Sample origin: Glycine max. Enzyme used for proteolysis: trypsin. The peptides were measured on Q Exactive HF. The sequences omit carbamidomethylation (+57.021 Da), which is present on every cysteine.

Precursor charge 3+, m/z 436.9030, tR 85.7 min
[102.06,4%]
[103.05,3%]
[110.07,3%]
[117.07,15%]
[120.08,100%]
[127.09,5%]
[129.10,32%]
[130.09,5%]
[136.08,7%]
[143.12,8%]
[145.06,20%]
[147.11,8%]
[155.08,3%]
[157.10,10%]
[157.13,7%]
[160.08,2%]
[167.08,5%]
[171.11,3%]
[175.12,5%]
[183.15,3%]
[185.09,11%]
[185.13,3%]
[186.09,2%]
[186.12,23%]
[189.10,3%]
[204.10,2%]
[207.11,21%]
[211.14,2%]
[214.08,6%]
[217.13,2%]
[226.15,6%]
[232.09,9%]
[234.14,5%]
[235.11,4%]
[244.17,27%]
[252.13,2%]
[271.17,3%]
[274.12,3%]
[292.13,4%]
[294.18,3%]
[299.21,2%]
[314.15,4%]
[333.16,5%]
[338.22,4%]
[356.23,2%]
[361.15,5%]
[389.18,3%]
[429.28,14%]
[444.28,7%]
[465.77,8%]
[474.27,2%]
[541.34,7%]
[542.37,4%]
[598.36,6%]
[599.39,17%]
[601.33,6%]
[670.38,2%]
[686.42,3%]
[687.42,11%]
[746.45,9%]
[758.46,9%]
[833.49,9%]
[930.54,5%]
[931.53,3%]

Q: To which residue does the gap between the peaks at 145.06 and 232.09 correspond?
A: The spacing comes out at 87.03. That corresponds to serine (S), residue mass 87.03.

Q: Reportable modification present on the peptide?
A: No, none to report.

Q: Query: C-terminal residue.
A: Lysine (K)

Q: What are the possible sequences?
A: SGSFPSFGLGKPK, probability 0.99

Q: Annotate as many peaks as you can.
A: 117.07 a2 | 120.08 immonium F | 129.10 y1-H2O | 130.09 y1-NH3 | 143.12 internal-GL-CO | 145.06 b2 | 147.11 y1 | 157.10 internal-PS-CO | 167.08 internal-PS-H2O | 171.11 internal-GL | 185.09 internal-PS | 186.12 internal-GK | 204.10 a3 | 207.11 internal-SF-CO | 214.08 b3-H2O | 226.15 y2-H2O | 232.09 b3 | 235.11 internal-SF | 244.17 y2 | 274.12 internal-GSF-H2O | 292.13 internal-GSF | 299.21 internal-LGK | 356.23 internal-GLGK | 361.15 b4-H2O | 389.18 internal-GSFP | 429.28 y4 | 465.77 y9(2+) | 542.37 y5 | 599.39 y6 | 746.45 y7 | 833.49 y8 | 930.54 y9

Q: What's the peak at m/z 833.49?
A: m/z 833.49 = y8; the last 8 residues (SFGLGKPK), charge 1+.

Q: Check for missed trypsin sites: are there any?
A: Missed cleavages: none.

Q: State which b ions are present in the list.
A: b2 and b3.